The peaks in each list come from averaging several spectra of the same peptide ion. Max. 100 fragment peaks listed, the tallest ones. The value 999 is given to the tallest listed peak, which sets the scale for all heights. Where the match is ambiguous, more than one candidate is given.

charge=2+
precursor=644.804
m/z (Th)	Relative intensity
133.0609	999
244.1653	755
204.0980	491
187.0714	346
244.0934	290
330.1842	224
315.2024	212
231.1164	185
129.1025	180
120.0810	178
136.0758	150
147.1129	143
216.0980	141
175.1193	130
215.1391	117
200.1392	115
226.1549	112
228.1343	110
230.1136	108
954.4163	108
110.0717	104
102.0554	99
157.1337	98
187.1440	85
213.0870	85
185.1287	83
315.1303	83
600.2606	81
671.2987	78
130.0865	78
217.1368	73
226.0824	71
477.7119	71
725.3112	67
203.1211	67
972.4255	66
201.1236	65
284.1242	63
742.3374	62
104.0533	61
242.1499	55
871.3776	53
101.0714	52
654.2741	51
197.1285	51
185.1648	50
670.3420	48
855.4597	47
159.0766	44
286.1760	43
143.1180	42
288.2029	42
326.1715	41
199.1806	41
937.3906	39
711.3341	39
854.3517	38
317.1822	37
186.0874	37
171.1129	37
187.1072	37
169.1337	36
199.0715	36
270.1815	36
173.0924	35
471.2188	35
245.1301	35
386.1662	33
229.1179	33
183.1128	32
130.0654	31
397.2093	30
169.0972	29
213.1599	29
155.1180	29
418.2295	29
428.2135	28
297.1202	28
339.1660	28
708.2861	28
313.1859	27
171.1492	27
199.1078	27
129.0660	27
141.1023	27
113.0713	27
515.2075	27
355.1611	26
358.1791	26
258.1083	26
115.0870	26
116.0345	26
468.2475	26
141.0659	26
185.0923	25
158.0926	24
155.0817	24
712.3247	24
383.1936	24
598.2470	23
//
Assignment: NELNEAAETLAN
Reliability: high
Not ruled out: none in contention
PTMs: none
Elemental formula: C52H85N15O23
Bonds covered: 9 of 11
Taxon: Escherichia coli
Peak assignments: 133.0609 [y1] | 204.0980 [y2] | 317.1822 [y3] | 418.2295 [y4] | 244.0934 [b2] | 471.2188 [b4] | 600.2606 [b5] | 671.2987 [b6] | 742.3374 [b7] | 871.3776 [b8] | 972.4255 [b9] | 116.0345 [y1-NH3] | 186.0874 [y2-H2O] | 187.0714 [y2-NH3] | 226.0824 [b2-H2O] | 339.1660 [b3-H2O] | 654.2741 [b6-NH3] | 725.3112 [b7-NH3] | 854.3517 [b8-NH3] | 954.4163 [b9-H2O] | 216.0980 [a2] | 286.1760 [TLA internal] | 297.1202 [NEA-H2O internal] | 315.1303 [NEA internal] | 386.1662 [NEAA internal] | 428.2135 [LNEA internal] | 102.0554 [imm(E)]

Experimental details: The sample was sourced from Escherichia coli. Fragmentation type: HCD.